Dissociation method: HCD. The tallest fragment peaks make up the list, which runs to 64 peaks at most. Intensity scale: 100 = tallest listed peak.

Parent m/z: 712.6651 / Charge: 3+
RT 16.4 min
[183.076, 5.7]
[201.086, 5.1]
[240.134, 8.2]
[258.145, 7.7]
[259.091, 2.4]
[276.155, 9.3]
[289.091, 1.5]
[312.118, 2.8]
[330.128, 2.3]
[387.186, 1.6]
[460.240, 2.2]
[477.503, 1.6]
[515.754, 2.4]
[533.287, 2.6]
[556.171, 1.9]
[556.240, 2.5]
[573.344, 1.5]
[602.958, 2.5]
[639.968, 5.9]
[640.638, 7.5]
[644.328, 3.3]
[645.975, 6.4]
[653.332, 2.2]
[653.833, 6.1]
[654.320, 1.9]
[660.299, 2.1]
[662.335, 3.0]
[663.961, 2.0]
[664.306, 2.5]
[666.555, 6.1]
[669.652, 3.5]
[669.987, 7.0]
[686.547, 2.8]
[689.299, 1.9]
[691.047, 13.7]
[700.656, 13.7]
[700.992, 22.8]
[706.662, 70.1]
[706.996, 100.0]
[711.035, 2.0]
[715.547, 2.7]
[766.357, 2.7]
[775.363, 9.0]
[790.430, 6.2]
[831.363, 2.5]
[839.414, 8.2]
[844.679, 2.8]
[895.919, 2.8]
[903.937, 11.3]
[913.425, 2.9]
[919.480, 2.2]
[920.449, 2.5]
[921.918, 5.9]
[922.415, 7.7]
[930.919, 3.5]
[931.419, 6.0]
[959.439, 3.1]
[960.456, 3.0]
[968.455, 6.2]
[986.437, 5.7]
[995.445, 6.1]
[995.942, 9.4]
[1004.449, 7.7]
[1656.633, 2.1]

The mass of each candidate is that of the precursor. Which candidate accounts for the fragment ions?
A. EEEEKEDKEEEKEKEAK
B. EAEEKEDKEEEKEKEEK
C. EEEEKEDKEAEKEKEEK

(B)
Matches (b and y ions) = 3 for A, 16 for B and 9 for C.

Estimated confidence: high, 99%
Explained peaks: y2 (276.155) | y4 (533.287) | y5 (662.335) | y6 (790.430) | y7 (919.480) | y7(2+) (460.240) | y10(2+) (653.332) | y12(2+) (775.363) | y13(2+) (839.414) | y14(2+) (903.937) | y14(3+) (602.958) | y15(2+) (968.455) | y15(3+) (645.975) | y16(3+) (669.652) | b2 (201.086) | b3 (330.128) | b8 (959.439) | b15(2+) (930.919) | b16(2+) (995.445) | y2-H2O (258.145) | y3-H2O (387.186) | y5-H2O (644.328) | y8-H2O(2+) (515.754) | y12-H2O(2+) (766.357) | b2-H2O (183.076) | b3-H2O (312.118) | b15-H2O(2+) (921.918) | b15-NH3(2+) (922.415) | b16-H2O(2+) (986.437) | parent-H2O(3+) (706.662) | parent-NH3(3+) (706.996) | internal EE (259.091) | y16(3+) isotope (669.987) | b15(2+) isotope (931.419) | b16(2+) isotope (995.942)